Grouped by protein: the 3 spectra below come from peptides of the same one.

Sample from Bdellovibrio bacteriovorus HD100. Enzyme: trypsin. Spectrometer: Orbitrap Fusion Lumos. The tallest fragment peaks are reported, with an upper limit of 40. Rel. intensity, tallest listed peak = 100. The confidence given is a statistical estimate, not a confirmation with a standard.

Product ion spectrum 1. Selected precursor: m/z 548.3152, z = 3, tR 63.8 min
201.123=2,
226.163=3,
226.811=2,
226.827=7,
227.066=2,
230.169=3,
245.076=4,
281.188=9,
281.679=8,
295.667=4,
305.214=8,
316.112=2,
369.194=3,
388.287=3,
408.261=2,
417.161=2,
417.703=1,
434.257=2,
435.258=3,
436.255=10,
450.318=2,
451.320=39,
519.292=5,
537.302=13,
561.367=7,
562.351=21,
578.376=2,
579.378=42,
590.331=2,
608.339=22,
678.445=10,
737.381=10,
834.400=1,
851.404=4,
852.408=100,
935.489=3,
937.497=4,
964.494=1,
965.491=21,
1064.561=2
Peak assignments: 451.320 (y1 +K(tmtpro)), 226.163 (y1^2+), 579.378 (y2 +Q), 678.445 (y3 +V), 436.255 (b1 +(tmtpro)-M), 537.302 (b2 +T), 608.339 (b3 +A), 737.381 (b4 +E), 852.408 (b5 +D), 965.491 (b6 +L), 1064.561 (b7 +V), 561.367 (y2-H2O), 562.351 (y2-NH3), 281.679 (y2-NH3^2+), 519.292 (b2-H2O), 590.331 (b3-H2O), 834.400 (b5-H2O), 408.261 (a1), 937.497 (a6), 227.066 (internal ED-H2O), 245.076 (internal ED), 316.112 (internal AED), 417.161 (internal TAED), 305.214 (cleaved tag)
ID: (tmtpro)-MTAEDLVQK(tmtpro) (almost certain)

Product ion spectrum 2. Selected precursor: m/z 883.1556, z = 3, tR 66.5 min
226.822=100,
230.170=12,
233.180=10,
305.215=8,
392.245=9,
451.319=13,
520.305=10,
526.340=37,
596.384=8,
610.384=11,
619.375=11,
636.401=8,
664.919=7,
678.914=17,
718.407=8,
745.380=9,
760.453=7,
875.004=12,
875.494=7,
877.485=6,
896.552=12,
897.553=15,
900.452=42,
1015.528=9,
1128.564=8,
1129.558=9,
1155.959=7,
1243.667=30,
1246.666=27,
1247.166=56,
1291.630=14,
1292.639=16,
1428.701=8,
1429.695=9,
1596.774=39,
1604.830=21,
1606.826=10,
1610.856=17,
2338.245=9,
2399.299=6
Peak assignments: 900.452 (y7), 1128.564 (y9 +LD), 1291.630 (y10 +Y), 1596.774 (y13 +PAH), 392.245 (b1 +(tmtpro)-S), 520.305 (b2 +Q), 619.375 (b3 +V), 526.340 (b4^2+ +K(tmtpro)), 610.384 (b6^2+ +PA), 678.914 (b7^2+ +H), 305.215 (cleaved tag), 1129.558 (y9 iso1), 1292.639 (y10 iso1)
ID: (tmtpro)-SQVK(tmtpro)PAHYLDQSLFYSR (almost certain)

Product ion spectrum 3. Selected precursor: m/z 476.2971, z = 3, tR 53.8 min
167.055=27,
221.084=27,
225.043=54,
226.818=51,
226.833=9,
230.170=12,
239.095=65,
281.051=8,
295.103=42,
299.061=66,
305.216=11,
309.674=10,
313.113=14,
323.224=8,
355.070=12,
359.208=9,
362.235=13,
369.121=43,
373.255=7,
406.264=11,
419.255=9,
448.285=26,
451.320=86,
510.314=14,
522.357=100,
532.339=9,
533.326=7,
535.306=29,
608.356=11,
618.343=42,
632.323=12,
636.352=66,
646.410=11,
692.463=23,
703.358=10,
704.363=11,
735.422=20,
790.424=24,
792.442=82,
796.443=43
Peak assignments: 451.320 (y1 +K(tmtpro)), 522.357 (y2 +A), 692.463 (y4 +GL), 406.264 (b1 +(tmtpro)-T), 535.306 (b2 +E), 636.352 (b3 +T), 735.422 (b4 +V), 792.442 (b5 +G), 618.343 (b3-H2O), 608.356 (a3), 305.216 (cleaved tag)
ID: (tmtpro)-TETVGLAK(tmtpro) (almost certain)

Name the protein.
YusX protein (yusX, Q6MHE7).

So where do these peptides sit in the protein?
TETVGLAK (197-204), SQVKPAHYLDQSLFYSR (254-270), MTAEDLVQK (568-576).

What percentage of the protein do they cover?
covered=34; length=608 residues; coverage=6%